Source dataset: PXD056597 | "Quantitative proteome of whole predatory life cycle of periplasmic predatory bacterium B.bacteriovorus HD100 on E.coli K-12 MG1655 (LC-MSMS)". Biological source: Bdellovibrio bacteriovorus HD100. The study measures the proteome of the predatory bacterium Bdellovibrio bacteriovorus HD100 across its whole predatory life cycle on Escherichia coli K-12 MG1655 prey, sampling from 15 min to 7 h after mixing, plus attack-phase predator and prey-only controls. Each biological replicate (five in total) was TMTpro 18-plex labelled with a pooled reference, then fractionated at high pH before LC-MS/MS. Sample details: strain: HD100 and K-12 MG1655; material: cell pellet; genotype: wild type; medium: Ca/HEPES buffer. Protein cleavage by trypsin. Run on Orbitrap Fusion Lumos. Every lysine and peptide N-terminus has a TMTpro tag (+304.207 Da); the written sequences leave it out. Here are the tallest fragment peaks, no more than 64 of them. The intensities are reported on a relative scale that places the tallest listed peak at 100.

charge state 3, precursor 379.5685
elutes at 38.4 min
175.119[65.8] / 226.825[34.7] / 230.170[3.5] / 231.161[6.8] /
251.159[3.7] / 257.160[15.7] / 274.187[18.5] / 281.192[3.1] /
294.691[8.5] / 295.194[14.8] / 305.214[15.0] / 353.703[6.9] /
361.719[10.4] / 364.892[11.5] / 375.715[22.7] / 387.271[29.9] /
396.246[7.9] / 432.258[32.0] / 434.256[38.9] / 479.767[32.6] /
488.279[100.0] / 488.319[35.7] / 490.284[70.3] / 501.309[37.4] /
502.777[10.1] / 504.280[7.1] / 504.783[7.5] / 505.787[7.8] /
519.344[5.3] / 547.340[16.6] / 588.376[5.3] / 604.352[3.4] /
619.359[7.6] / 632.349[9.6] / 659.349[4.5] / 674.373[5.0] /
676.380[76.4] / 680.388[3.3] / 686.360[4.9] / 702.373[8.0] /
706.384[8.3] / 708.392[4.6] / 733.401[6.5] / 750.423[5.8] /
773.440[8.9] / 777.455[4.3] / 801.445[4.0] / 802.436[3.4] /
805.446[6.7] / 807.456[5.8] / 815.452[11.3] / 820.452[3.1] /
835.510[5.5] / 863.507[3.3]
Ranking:
1. RGMTIVR [firm]
Elemental formula: C42[13C]7H90N14[15N]2O12S | Monoisotopic mass: 1135.6820 Da | Precursor error: +1.4 ppm | Intensity explained: 45% | Bond coverage: 6 of 6 | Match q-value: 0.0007 | Taxon: Bdellovibrio bacteriovorus
Peak identities:
ion	m/z
y1	175.119
y2	274.187
y3	387.271
y4	488.319
y5	619.359
y6	676.380
b1^2	231.161
b4	750.423
b4^2	375.715
b5	863.507
b5^2	432.258
y2-NH3	257.160
y6-NH3	659.349
b2-NH3	501.309
b2-NH3^2	251.159
b3-NH3	632.349
b4-NH3	733.401
a5	835.510
whole tag	305.214